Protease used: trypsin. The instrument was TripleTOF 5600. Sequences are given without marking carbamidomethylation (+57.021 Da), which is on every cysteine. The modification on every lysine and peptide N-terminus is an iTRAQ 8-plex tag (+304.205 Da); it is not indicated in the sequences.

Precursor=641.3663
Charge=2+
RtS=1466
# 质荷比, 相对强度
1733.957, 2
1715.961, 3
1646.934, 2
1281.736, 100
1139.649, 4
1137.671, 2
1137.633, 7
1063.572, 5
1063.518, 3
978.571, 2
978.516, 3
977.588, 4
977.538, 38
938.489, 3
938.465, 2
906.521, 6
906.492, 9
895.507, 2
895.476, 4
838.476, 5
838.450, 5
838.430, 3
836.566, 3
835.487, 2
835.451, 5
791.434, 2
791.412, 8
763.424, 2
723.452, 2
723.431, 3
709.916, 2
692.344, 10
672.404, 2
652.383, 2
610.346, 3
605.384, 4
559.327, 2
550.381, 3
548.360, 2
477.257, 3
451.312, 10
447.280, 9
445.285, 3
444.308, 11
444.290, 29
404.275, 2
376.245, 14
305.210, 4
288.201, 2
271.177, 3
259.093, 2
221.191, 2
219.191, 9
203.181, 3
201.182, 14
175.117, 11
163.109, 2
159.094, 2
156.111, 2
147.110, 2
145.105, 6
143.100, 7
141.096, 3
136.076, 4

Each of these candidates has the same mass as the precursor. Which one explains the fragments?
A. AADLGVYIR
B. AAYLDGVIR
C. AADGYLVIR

Select B (AAYLDGVIR).

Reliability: 0.99
Identified fragments: 1281.736 [parent]; 444.290 [y4]; 376.245 [b1]; 175.117 [y1]; 906.492 [y8]; 447.280 [b2]; 835.451 [y7]; 838.450 [b5]; 895.476 [b6]; 305.210 [whole tag]; 136.076 [imm Y]; 610.346 [b3]; 723.431 [b4]; 271.177 [y2-NH3]; 559.327 [y5]; 288.201 [y2]; 672.404 [y6]